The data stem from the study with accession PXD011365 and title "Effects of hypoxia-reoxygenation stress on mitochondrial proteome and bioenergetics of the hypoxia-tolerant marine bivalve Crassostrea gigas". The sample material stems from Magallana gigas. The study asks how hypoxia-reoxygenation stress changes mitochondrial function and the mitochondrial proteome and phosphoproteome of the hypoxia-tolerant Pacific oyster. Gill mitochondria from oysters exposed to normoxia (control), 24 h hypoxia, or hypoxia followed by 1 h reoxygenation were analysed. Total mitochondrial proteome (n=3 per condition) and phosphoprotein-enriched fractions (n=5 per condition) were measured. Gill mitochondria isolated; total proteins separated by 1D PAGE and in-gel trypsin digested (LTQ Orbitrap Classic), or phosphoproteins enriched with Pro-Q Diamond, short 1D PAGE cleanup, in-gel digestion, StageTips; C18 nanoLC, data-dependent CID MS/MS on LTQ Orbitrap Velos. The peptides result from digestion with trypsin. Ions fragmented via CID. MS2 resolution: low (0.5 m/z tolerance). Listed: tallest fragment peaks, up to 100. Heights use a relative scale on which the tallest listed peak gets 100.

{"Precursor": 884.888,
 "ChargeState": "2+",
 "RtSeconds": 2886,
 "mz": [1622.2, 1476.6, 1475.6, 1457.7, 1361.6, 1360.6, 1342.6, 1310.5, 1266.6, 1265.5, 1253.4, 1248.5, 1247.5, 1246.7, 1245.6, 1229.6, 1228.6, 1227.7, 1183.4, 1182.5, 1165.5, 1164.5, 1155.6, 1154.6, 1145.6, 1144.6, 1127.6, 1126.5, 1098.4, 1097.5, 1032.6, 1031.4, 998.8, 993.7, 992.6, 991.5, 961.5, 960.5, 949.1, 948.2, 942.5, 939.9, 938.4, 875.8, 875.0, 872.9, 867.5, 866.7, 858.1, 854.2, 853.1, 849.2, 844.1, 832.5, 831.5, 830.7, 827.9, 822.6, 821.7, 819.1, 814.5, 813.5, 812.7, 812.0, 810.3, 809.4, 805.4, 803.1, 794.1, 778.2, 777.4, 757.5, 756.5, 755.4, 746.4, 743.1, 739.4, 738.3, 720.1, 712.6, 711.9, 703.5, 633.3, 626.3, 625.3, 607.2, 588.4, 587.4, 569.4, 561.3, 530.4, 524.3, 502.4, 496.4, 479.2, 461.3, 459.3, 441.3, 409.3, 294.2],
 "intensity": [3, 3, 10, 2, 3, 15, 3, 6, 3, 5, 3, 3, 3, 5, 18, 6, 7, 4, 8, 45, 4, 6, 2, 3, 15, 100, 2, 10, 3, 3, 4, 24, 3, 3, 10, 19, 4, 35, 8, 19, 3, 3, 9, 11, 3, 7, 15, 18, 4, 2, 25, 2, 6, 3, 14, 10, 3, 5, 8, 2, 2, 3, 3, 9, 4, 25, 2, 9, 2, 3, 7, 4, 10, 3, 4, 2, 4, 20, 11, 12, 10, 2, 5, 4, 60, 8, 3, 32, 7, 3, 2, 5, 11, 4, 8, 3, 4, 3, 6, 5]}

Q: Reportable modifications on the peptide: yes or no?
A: Yes, it is modified: oxidation on M15.

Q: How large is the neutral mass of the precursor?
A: It is 1767.761 Da, since (m/z − 1.00728) × 2 gives that value.

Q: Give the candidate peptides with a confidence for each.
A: GGTDKQPFEAITDDM[+15.9949]Q (near certain)

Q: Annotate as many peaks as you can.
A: 1144.6: b11, 625.3: y5, 1182.5: y10, 960.5: b9, 587.4: b6, 809.4: y7, 1031.4: b10, 738.3: y6, 1245.6: b12, 1145.6: b11 13C, 1360.6: b13, 831.5: b8, 875.8: precursor-18^2, 720.1: y12^2, 1126.5: b11-18, 1475.6: b14, 938.4: y8, 812.0: b15^2, 1183.4: y10 13C, 607.2: y5-18, 1228.6: b12-17, 569.4: b6-18, 1310.5: y11, 1229.6: b12-17 13C, 409.3: y3, 1164.5: y10-18, 294.2: y2, 1246.7: b12 13C, 524.3: y4, 961.5: b9 13C, 739.4: y6 13C, 810.3: y7 13C, 459.3: b5, 626.3: y5 13C, 1032.6: b10 13C, 1227.7: b12-18, 1476.6: b14 13C, 588.4: b6 13C, 832.5: b8 13C, 1361.6: b13 13C, 942.5: b9-18, 441.3: b5-18, 1342.6: b13-18, 1457.7: b14-18

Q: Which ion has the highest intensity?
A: Peak m/z 1144.6 -> b11: the first 11 residues (GGTDKQPFEAI), charge 1+.

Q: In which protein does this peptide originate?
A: Uncharacterized protein (A0A8W8IL47), residues 465 to 480.